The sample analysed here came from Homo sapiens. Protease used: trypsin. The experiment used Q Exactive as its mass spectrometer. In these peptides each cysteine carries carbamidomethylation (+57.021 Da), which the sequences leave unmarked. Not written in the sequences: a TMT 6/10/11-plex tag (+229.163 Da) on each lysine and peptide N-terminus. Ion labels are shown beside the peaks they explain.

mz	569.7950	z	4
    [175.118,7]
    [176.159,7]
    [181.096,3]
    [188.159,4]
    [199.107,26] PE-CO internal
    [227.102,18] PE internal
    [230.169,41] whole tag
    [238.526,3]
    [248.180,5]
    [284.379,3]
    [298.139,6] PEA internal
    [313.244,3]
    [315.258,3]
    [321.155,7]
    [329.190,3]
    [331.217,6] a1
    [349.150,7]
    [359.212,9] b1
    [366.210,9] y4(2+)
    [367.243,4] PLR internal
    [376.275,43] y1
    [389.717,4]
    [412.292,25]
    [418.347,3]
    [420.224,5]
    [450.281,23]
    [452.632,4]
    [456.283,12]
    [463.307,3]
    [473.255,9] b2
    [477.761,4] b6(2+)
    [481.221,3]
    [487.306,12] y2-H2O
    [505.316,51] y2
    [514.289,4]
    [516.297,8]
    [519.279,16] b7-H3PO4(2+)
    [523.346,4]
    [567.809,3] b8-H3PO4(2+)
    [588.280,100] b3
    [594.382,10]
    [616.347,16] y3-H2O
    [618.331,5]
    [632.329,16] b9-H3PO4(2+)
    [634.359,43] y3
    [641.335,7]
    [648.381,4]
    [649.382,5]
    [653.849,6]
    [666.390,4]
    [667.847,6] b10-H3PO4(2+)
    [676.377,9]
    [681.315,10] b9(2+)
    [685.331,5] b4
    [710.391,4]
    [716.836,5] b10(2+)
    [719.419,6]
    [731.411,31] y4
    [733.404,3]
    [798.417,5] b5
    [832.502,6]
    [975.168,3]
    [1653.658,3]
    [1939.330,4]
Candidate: ENDPLRT[Phospho]PEALPEEK
Conf.: 99%
Calculated mass: 2275.1503 Da | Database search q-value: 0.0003 | Neutral mass: 2275.151 Da